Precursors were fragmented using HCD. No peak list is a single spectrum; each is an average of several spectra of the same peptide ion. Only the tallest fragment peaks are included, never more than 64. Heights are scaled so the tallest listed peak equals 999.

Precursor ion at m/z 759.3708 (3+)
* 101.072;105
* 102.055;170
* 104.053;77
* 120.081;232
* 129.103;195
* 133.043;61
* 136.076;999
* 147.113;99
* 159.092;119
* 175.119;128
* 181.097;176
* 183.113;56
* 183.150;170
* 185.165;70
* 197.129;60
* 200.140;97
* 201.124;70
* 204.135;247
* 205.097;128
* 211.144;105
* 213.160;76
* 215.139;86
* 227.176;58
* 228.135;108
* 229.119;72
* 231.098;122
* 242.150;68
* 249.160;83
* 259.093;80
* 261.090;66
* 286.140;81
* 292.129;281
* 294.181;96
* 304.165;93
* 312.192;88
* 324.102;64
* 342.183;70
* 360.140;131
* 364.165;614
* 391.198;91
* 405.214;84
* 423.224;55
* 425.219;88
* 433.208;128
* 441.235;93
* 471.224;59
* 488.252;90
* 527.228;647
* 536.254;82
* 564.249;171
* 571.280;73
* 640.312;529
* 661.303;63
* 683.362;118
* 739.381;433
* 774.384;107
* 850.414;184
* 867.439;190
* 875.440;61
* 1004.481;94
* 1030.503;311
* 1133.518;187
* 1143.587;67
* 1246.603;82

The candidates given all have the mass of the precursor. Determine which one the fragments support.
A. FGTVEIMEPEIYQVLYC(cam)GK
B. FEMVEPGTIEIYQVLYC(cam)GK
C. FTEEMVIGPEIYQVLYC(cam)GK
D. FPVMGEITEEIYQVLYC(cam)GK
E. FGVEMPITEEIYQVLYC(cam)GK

E.

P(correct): 0.99
Fragment ions: 101.072 imm Q, 102.055 imm E, 104.053 imm M, 120.081 imm F, 129.103 y1-H2O, 133.043 imm C(cam), 136.076 imm Y, 147.113 y1, 183.150 internal PI-CO, 185.165 internal VL-CO, 197.129 internal IT-H2O, 200.140 internal QV-CO, 201.124 internal VE-CO, 204.135 y2, 205.097 b2, 211.144 internal PI, 213.160 internal VL, 215.139 internal IT, 228.135 internal QV, 229.119 internal VE, 231.098 internal TE, 259.093 internal EE, 261.090 internal EM, 286.140 internal GVE, 292.129 internal YQ, 294.181 internal PIT-H2O, 304.165 b3, 312.192 internal PIT, 324.102 internal YC(cam), 342.183 internal MPI, 360.140 internal TEE, 364.165 y3, 391.198 internal YQV, 405.214 a4, 433.208 b4, 441.235 internal PITE, 471.224 internal EMPI, 527.228 y4, 536.254 a5, 564.249 b5, 640.312 y5, 661.303 b6, 683.362 internal PITEEI, 739.381 y6, 774.384 b7, 850.414 y7-NH3, 867.439 y7, 875.440 b8, 1004.481 b9, 1030.503 y8, 1133.518 b10, 1143.587 y9, 1246.603 b11